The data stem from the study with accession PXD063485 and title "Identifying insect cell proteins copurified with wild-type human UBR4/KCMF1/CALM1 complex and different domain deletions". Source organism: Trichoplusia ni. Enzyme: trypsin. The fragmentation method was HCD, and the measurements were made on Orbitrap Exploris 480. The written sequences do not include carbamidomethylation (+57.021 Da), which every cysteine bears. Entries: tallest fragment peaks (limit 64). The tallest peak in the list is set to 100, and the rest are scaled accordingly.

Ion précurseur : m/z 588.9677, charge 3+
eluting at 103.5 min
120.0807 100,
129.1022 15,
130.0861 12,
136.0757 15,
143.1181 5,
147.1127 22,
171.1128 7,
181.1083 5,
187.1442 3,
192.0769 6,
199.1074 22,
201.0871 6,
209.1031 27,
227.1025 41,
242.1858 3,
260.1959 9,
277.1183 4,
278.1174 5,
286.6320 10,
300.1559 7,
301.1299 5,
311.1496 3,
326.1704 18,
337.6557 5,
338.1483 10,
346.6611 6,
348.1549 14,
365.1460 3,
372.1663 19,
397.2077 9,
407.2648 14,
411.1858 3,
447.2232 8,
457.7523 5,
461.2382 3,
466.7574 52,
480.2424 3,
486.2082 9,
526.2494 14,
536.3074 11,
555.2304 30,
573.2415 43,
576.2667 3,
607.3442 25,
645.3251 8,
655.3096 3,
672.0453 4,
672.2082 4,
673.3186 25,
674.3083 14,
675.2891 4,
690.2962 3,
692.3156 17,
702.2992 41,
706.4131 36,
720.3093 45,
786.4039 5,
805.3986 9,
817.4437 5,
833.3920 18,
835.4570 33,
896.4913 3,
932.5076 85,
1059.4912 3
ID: AHYNSFLPEVAEFIK
Confidence: 99%
Modifications: none | Chemical formula: C84H121N19O23 | Theoretical neutral mass: 1763.8883 Da | Mass error: -4.0 ppm | Share of listed intensity explained: 90% | Cleavages seen: 13 of 14 | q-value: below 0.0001 | Neutral mass: 1763.881 Da | Order taken from the database: A1-H2
Peak identities: imm(F) 120.0807, y1-H2O+ 129.1022, y1-NH3+ 130.0861, imm(Y) 136.0757, internal-VA-CO 143.1181, y1+ 147.1127, internal-VA 171.1128, a2+ 181.1083, internal-PE-CO 199.1074, internal-AE 201.0871, b2+ 209.1031, internal-PE 227.1025, y2-H2O+ 242.1858, y2+ 260.1959, internal-EF 277.1183, b5-H2O++ 278.1174, internal-EVA 300.1559, internal-HY 301.1299, internal-PEV 326.1704, internal-AEF 348.1549, internal-YNS 365.1460, b3+ 372.1663, internal-PEVA 397.2077, y3+ 407.2648, internal-VAEF 447.2232, y8-H2O++ 457.7523, internal-AEFI 461.2382, y8++ 466.7574, b4+ 486.2082, internal-PEVAE 526.2494, y4+ 536.3074, b5-H2O+ 555.2304, b5+ 573.2415, y5+ 607.3442, internal-PEVAEF 673.3186, a6+ 692.3156, b6-H2O+ 702.2992, y6+ 706.4131, b6+ 720.3093, a7+ 805.3986, y7-H2O+ 817.4437, b7+ 833.3920, y7+ 835.4570, y8+ 932.5076, b9+ 1059.4912